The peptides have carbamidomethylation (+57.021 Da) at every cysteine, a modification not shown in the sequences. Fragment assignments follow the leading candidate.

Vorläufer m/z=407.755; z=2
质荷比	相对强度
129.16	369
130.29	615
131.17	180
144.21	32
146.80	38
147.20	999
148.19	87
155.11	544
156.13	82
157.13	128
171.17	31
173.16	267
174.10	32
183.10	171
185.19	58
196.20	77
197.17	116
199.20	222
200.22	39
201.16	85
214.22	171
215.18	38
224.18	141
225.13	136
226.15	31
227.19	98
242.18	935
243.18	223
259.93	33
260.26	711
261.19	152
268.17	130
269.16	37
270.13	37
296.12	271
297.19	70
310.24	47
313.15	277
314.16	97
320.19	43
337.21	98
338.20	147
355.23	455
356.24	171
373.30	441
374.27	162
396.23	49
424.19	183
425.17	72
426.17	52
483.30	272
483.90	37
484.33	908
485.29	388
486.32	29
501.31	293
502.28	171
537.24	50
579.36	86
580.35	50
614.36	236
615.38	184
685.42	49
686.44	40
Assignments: y_1 +K at 147.20, y_2 +L at 260.26, y_3 +L at 373.30, y_4 +Q at 501.31, y_5 +L at 614.36, y_6 +A at 685.42, b_2 +EA at 201.16, b_3 +L at 314.16, y_1-18 at 129.16, y_2-18 at 242.18, y_3-18 at 355.23, b_2-18 at 183.10, b_3-18 at 296.12, b_4-18 at 424.19, b_5-18 at 537.24, a_2 at 173.16, y_3 M+1 at 374.27
Possible sequences:
1) EALQLLK, probability 50%
2) EAIQLIK, probability 50%
These differ only by I and L, which have the same mass.
Measured neutral mass: 813.495 Da

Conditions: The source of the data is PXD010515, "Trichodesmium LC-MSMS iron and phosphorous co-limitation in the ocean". Sample species: Trichodesmium erythraeum IMS101. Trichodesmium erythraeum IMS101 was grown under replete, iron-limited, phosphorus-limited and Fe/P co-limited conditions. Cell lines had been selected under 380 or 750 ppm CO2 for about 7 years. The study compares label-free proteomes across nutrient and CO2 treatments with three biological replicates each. Sample details: strain: IMS101. Proteolysis was carried out with trypsin. The mass spectrometer was Orbitrap Fusion. Fragment masses are of low resolution, good to about 0.5 m/z.